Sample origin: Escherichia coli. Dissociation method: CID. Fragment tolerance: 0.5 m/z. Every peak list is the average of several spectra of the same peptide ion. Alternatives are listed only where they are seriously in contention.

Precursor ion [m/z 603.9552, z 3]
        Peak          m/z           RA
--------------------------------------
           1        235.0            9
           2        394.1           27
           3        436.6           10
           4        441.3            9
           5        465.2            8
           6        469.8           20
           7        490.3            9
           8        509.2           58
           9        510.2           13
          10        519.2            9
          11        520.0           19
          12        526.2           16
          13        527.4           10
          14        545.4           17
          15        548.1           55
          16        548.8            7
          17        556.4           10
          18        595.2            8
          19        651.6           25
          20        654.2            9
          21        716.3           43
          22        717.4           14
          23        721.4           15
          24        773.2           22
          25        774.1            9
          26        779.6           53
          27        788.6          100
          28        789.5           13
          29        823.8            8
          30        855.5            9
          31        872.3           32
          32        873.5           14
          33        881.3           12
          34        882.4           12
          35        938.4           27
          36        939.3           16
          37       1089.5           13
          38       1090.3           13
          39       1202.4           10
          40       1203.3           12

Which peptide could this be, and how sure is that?
1. YAPGDLVGVGC[Carbamidomethyl]IVDSC[Carbamidomethyl]K	secure, 99%

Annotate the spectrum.
y15^2+ = 788.6; y4 = 509.2; y10^2+ = 548.1; y15-18^2+ = 779.6; b7 = 716.3; b9 = 872.3; y3 = 394.1; y8 = 938.4; b13^2+ = 651.6; b8 = 773.2; y8^2+ = 469.8; b11^2+ = 545.4; y8 M+1 = 939.3; y6 = 721.4; b7 M+1 = 717.4; y4 M+1 = 510.2; b11 = 1089.5; y7 = 881.3; b9^2+ = 436.6; b12 = 1202.4; b2 = 235.0; y9^2+ = 519.2; y12^2+ = 654.2; y7^2+ = 441.3; b8 M+1 = 774.1; b10^2+ = 465.2

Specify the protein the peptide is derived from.
Aldehyde reductase YahK (yahK, P75691), residues 78 to 94.

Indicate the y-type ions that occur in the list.
y3, y4, y6, y7, y8, y9, y10, y12 and y15.

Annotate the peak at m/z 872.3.
Ion: b9. m/z: 872.3. Corresponds to the first 9 residues (YAPGDLVGV), charge 1+.

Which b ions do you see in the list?
b2, b7, b8, b9, b10, b11, b12 and b13.